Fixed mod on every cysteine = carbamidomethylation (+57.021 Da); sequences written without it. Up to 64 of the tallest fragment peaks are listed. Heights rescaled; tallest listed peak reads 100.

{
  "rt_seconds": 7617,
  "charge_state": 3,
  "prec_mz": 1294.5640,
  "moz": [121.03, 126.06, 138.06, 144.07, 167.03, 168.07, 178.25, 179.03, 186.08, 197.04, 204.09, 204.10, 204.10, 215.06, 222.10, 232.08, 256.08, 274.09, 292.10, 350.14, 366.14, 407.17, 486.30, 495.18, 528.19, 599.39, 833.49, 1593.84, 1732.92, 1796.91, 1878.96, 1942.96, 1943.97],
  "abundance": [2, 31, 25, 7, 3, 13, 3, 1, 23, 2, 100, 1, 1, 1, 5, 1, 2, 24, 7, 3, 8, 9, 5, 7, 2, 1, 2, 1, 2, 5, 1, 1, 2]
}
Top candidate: M[Oxidation]IENGSLSFLPTLR, glycosylated (about 2288 Da of glycan, composition uncertain)
Confidence: very likely
Competing matches: none close
Neutral mass: 3880.670 Da
Peak labels: 138.06 = ox HexNAc fragment, 144.07 = ox HexNAc fragment, 168.07 = ox HexNAc-2H2O, 186.08 = ox HexNAc-H2O, 204.09 = ox HexNAc, 274.09 = ox NeuAc-H2O, 292.10 = ox NeuAc, 366.14 = ox HexHexNAc, 486.30 = y4+, 528.19 = ox Hex2HexNAc, 599.39 = y5+, 833.49 = y7+, 1593.84 = Y0+, 1796.91 = Y1+, 1942.96 = Y1+Fuc+, 1943.97 = Y1+Fuc+ 13C

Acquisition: The sample material stems from Homo sapiens. Spatial proteomics of human lumbar intervertebral discs from a young and an aged cadaver, sampling 11 locations (outer and inner annulus fibrosus, nucleus pulposus and transition zone) across three disc levels to build a reference proteome and describe age-related changes. Recorded for this sample: material: intervertebral disc; extract: 4M guanidine hydrochloride extract, tryptic peptides; fraction: high pH reversed-phase fraction 2. Enzymatic digestion was performed using trypsin. For these measurements the instrument was Orbitrap Fusion Lumos and fragmentation was done by HCD.